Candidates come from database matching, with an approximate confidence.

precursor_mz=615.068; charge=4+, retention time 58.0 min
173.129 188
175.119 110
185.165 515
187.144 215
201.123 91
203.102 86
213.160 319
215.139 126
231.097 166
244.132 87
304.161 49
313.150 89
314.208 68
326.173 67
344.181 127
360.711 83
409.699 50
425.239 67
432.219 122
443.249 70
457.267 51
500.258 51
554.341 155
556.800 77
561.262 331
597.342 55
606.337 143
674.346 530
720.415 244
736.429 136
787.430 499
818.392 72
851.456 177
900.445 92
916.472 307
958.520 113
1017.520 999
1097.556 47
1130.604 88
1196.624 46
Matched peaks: 554.341 = y5, 818.392 = y7 +PS[+79.9663], 409.699 = y7^2, 900.445 = y16^2, 244.132 = b3 +SGV, 720.415 = y7-H3PO4, 360.711 = y7-H3PO4^2, 736.429 = y14-H3PO4^2, 851.456 = y16-H3PO4^2, 958.520 = y18-H3PO4^2, 313.150 = b4-H2O
Best match: SGVSITIDDPVRTAQVPS[+79.9663]PPRGK
Certainty: 90%
Mods: phosphorylation on S18 | Molecular formula: C102H174N31O37P | Matched intensity: 19% | Backbone bonds with an ion: 4 of 22 | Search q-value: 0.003 | Taxon: Mus musculus

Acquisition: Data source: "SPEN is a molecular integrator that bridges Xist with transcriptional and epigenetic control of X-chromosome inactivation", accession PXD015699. In terms of species, the sample is from Mus musculus. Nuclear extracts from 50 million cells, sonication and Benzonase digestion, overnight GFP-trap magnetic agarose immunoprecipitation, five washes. Recorded for this sample: material: nuclear extract; extract: GFP-trap immunoprecipitate. The peptides come from proteins digested with trypsin. Measured on Q Exactive HF-X (HCD).